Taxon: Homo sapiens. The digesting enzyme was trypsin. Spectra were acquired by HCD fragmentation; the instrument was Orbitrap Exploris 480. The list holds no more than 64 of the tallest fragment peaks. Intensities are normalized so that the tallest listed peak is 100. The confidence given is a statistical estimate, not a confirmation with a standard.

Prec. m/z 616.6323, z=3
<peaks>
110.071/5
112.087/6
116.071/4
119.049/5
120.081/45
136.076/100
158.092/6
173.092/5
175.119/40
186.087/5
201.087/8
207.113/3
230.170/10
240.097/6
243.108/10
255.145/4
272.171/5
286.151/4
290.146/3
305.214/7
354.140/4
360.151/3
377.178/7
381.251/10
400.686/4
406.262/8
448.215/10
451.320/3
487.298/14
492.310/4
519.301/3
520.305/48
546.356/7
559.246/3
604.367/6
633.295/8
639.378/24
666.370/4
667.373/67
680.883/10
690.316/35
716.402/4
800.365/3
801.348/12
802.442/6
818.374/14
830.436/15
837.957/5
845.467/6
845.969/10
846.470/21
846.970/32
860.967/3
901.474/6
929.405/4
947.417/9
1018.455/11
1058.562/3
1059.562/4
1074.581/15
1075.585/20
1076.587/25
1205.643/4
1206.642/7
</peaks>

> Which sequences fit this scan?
{"(tmtpro)-TNFYAEQGGQASDR": "99%"}

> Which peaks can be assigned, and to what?
Imm-R-NH3 (112.087), Imm-F (120.081), Imm-Y (136.076), y1-NH3 (158.092), int(AE-CO) (173.092), y1 (175.119), int(QG) (186.087), int(AE) (201.087), int(QGG) (243.108), y2 (290.146), intact tag (305.214), y3-NH3 (360.151), y3 (377.178), y8-H2O 2+ (400.686), b1 (406.262), y4 (448.215), a2 (492.310), b2 (520.305), y5-NH3 (559.246), y6 (633.295), a3 (639.378), b3 (667.373), y7 (690.316), y8-H2O (800.365), y8-NH3 (801.348), a4 (802.442), y8 (818.374), b4 (830.436), b5 (901.474), y9-H2O (929.405), y9 (947.417), y10 (1018.455)

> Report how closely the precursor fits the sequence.
The calculated m/z equals 616.6330; accordingly, the error equals -1.1 ppm.

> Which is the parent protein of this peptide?
Alanine--tRNA ligase, mitochondrial (AARS2, Q5JTZ9), residues 562 to 575.

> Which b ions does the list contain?
b1, b2, b3, b4 and b5.